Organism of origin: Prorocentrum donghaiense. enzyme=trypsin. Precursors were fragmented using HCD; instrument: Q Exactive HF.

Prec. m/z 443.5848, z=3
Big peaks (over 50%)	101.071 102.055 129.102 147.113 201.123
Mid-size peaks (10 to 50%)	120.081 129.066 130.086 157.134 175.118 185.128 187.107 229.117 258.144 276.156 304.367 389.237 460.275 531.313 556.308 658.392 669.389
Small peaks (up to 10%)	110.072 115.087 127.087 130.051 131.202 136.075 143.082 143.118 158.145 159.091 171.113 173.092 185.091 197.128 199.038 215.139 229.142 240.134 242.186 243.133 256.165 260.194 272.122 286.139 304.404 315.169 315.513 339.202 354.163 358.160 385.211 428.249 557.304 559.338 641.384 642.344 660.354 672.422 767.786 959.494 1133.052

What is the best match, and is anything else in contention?
GALKADLEAALEK - almost certain

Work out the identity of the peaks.
101.071 -> a2, 102.055 -> imm. E, 129.066 -> b2, 129.102 -> y1-H2O, 130.086 -> y1-NH3, 147.113 -> y1, 256.165 -> AAL internal, 258.144 -> y2-H2O, 272.122 -> EAA internal, 276.156 -> y2, 315.169 -> KAD internal, 358.160 -> DLE internal, 389.237 -> y3, 428.249 -> LKAD internal, 460.275 -> y4, 531.313 -> y5, 556.308 -> b6, 642.344 -> y6-H2O, 660.354 -> y6, 669.389 -> b7, 959.494 -> y9

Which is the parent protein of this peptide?
Dynein regulatory complex protein 10 (PCOR1329_LOCUS41678, A0ABN9TS66, Prorocentrum cordatum), residues 402 to 414.